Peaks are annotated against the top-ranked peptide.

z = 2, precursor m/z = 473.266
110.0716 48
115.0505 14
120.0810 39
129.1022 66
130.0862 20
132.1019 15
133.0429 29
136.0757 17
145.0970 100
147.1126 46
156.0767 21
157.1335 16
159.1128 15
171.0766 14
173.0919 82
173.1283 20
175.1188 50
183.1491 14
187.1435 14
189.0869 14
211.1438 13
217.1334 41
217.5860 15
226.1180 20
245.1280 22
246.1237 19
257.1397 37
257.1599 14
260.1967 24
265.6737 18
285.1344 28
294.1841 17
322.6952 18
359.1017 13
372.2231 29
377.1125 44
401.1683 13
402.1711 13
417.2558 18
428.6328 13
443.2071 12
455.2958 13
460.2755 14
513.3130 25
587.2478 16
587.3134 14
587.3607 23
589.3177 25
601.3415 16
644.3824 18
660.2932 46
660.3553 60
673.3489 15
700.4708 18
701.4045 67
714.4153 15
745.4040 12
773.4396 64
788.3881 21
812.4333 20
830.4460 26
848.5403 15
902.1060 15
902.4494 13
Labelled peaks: 147.1126 (y1), 260.1967 (y2), 460.2755 (y4), 589.3177 (y5), 660.3553 (y6), 773.4396 (y7), 173.0919 (b2), 129.1022 (y1-H2O), 130.0862 (y1-NH3), 145.0970 (a2), 401.1683 (int(AEAE))
Top candidate: TALAEAELK
ID confidence: 99%
Chemical formula: C41H72N10O15 | Calculated mass: 944.5179 Da | Explained intensity: 31% | Protein match: isoleucine--tRNA ligase (A0A0F7SEW6) | Location: 263-271 | Species: Phaffia rhodozyma

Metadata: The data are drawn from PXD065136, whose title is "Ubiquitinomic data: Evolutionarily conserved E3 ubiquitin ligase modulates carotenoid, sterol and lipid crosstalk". This one is from Phaffia rhodozyma. The sample: strain: CBS 6938; material: cells; time: 12 h culture; extract: K-ε-GG ubiquitin remnant peptide enrichment. Protease used: trypsin. Spectra were recorded on Q Exactive HF-X using HCD fragmentation.